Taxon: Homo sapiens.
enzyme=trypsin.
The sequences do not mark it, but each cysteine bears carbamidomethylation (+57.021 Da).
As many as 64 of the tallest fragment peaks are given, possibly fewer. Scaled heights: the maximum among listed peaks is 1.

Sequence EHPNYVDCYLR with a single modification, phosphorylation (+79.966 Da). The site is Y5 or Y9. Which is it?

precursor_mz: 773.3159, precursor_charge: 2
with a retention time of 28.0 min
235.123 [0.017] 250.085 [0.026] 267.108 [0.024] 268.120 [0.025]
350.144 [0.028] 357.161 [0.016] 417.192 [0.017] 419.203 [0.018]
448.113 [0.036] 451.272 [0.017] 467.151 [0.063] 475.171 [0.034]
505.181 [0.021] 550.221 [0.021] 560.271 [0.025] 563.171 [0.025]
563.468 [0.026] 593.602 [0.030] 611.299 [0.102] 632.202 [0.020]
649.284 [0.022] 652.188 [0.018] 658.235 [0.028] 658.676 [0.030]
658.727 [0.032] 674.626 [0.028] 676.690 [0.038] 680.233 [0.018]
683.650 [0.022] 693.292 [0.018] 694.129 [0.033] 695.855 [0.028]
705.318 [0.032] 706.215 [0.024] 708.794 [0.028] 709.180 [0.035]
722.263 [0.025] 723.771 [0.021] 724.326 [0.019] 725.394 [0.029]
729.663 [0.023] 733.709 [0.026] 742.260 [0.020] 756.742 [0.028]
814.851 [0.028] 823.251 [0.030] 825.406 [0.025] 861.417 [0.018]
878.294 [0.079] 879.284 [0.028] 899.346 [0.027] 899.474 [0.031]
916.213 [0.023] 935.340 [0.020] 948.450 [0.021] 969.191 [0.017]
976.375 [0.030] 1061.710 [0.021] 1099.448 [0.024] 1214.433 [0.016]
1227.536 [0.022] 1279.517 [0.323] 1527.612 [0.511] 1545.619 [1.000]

The site that agrees with y4 at 611.299, y6 at 825.406 and b7 at 935.340 is Y5 and not Y9. With the modification at Y5, the peptide reads EHPNY[Phospho]VDCYLR.

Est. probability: 99%
Peak annotations: b2 at 267.11, y3 at 451.27, y4 at 611.30, y10^2+ at 708.79, prec-H3PO4^2+ at 724.33, y6 at 825.41, b7 at 935.34, y9 at 1279.52, prec at 1545.62